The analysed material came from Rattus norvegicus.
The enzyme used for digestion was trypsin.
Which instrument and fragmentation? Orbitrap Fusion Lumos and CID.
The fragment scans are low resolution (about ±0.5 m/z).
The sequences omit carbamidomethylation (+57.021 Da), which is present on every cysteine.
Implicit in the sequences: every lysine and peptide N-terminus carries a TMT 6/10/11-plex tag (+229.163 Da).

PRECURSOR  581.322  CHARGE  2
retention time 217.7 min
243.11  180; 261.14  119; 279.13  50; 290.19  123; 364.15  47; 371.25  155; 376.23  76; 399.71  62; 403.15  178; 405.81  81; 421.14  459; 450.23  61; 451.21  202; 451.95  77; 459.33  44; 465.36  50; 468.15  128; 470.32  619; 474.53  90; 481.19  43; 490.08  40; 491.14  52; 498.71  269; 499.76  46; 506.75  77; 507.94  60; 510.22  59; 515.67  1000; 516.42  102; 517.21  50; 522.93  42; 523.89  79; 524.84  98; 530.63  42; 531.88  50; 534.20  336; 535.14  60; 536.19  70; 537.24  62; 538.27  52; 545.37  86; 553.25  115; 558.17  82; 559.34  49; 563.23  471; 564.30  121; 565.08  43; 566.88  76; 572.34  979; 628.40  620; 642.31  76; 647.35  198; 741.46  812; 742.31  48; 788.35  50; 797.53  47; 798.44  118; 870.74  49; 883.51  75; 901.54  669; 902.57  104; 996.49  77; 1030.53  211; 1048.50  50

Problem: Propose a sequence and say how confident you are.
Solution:
1) DGIILCEL: 99%

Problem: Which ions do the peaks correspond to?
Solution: y2 at 261.14 | y3 at 421.14 | y4 at 534.20 | y5 at 647.35 | b4 at 628.40 | b5 at 741.46 | b6 at 901.54 | b7 at 1030.53 | y2-H2O at 243.11 | y3-H2O at 403.15 | b6-H2O at 883.51 | precursor-H2O^2+ at 572.34 | y4 iso1 at 535.14 | b5 iso1 at 742.31 | b6 iso1 at 902.57

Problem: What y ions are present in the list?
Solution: y2, y3, y4 and y5.

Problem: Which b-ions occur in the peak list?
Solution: b4, b5, b6 and b7.